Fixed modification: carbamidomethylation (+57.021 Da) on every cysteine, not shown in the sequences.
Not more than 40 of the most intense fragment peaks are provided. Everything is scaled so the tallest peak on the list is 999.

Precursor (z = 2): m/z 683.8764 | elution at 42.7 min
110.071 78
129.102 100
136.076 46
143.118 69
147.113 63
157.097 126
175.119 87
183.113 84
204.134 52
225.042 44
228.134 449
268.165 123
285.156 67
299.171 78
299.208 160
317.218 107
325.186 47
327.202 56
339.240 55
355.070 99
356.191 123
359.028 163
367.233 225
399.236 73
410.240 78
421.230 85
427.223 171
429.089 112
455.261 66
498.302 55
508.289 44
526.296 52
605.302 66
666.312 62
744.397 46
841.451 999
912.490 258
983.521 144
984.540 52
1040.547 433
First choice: VGAVGAAPGTGSGPLR
Estimated probability: 99%
Modifications: none | Mass error: +1.3 ppm | Matched intensity: 65% | Backbone bonds with an ion: 8 of 15 | Order not fixed by the main ion series: V1-G2, G9-L15
Annotated peaks:
841.451	y9
228.134	b3
1040.547	y12
912.490	y10
299.208	a4
983.521	y11
157.097	b2
268.165	internal GPL
129.102	a2
175.119	y1
421.230	y9 2+
299.171	internal AVGA
285.156	internal GAVG
455.261	b6
327.202	b4
498.302	a7
526.296	b7
744.397	y8
508.289	b7-H2O

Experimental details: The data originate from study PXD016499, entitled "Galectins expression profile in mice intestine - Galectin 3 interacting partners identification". Sample organism: Mus musculus. Experimental condition: strain: C57BL/6; material: jejunum enterocytes. Peptides were produced with trypsin as the protease. Ions fragmented via HCD.